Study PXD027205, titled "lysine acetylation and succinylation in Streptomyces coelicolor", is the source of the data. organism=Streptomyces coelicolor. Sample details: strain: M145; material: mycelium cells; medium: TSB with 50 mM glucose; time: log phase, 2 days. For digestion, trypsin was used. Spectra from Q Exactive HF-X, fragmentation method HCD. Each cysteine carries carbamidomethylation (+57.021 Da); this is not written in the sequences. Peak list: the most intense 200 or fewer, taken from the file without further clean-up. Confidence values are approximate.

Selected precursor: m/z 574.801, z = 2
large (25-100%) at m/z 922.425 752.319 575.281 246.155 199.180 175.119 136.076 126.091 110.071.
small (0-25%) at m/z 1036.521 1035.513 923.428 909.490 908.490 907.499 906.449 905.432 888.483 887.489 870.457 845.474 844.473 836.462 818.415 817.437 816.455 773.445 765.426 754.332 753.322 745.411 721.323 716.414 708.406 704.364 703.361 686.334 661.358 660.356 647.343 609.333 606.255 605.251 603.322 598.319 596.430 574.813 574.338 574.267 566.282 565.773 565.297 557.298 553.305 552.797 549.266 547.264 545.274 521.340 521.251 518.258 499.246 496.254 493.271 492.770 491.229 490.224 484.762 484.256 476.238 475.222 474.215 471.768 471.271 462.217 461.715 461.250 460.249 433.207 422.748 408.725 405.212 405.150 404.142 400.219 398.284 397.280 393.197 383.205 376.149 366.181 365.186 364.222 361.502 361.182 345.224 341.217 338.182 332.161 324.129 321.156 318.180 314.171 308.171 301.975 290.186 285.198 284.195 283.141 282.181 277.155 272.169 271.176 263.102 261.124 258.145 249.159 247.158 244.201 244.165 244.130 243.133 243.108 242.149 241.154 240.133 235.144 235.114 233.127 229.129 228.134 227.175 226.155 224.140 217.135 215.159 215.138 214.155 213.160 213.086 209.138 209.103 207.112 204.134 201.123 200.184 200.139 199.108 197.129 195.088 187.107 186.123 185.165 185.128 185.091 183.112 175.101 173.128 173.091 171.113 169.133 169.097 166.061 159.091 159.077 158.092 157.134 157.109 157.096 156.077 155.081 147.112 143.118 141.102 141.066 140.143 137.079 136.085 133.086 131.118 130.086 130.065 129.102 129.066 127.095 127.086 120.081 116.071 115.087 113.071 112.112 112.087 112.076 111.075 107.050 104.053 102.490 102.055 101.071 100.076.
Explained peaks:
175.119	y1
246.155	y2
361.182	y3
490.224	y4
605.251	y5
752.319	y6
922.425	y7
461.715	y7^2+
1035.513	y8
518.258	y8^2+
227.175	b2
397.280	b3
157.109	y1-18
158.092	y1-17
229.129	y2-17
199.180	a2
566.282	precursor-17^2+
433.207	internal-K[Acetyl]FD
102.055	imm E
112.087	imm R-17
120.081	imm F
126.091	imm K(ac)-17
143.118	imm K(ac)
127.095	imm K(ac)-17 M+1
200.184	a2 M+1
247.158	y2 M+1
398.284	b3 M+1
462.217	y7^2+ M+1
491.229	y4 M+1
606.255	y5 M+1
753.322	y6 M+1
754.332	y6 M+2
923.428	y7 M+1
1036.521	y8 M+1
Candidates, best first: {"ILK[Acetyl]FDEDAR": "very strong"}
Mods: acetylation on K3; Theoretical neutral mass: 1147.5873 Da; Explained intensity: 42%; Backbone bonds with an ion: 8 of 8; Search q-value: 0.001